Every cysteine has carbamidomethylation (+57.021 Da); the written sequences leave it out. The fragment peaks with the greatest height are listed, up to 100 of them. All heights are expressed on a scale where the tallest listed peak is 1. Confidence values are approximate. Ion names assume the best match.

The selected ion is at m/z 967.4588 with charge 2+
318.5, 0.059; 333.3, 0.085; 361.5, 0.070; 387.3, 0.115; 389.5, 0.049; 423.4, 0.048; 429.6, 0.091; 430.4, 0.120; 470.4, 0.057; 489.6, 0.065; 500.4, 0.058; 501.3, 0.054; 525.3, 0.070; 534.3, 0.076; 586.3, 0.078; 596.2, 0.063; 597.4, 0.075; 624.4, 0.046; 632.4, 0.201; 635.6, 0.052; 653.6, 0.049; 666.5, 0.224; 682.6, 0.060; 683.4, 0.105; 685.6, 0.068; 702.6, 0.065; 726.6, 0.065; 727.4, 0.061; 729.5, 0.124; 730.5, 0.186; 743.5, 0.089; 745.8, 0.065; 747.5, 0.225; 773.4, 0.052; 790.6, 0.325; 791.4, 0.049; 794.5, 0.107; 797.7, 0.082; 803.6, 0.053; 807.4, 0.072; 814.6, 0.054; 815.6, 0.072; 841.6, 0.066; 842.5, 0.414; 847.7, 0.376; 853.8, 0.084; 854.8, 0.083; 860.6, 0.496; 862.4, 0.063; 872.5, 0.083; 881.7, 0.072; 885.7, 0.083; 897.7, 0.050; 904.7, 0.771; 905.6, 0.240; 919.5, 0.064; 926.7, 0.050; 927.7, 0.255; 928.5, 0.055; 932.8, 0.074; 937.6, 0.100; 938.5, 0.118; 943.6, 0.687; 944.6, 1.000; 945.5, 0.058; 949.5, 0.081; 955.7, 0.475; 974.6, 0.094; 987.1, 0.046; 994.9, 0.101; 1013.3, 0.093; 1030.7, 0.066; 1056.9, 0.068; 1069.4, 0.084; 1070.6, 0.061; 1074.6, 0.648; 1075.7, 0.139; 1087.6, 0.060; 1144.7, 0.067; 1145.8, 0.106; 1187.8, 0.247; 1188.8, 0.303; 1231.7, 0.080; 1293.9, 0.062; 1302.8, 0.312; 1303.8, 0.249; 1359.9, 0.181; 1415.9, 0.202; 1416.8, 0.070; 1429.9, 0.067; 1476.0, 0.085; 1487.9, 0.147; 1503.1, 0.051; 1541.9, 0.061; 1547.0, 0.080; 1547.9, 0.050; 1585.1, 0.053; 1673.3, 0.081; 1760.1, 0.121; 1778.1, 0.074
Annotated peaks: y10-NH3 = 944.6, y9 = 904.7, y11 = 1074.6, b8 = 860.6, b9-H2O = 955.7, b8-H2O = 842.5, y8 = 847.7, y7 = 790.6, y13 = 1302.8, y13 isotope = 1303.8, y12 = 1187.8, y9 isotope = 905.6, b7 = 747.5, y14 = 1415.9, b6 = 632.4, b7-NH3 = 730.5, b14 = 1359.9, b15 = 1487.9, y11 isotope = 1075.7, b7-H2O = 729.5, y4-NH3 = 430.4, y3 = 333.3, b13 = 1231.7, y15 = 1547.0, y14 isotope = 1416.8, y6-H2O = 685.6, b12 = 1144.7, b10 = 1030.7, b11-NH3 = 1070.6, b11 = 1087.6, y10-NH3 isotope = 945.5, y15 isotope = 1547.9, y7 isotope = 791.4
Possible identities: {"DQGSMLDLIGGGSQQNASR": 0.99}
Precursor error: +3.7 ppm | Matched intensity: 57% | Measured neutral mass: 1932.903 Da | Order not fixed by the main ion series: D1-S4, I9-G10, A17-R19

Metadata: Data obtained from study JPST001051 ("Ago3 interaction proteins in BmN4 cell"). This sample is of Bombyx mori origin. The sample: strain: BmN4; material: cell lysate; extract: anti-Ago3 immunoprecipitate. Enzyme: trypsin. Data were collected with CID fragmentation on LTQ Orbitrap Velos. Fragment m/z values are accurate only to about 0.5.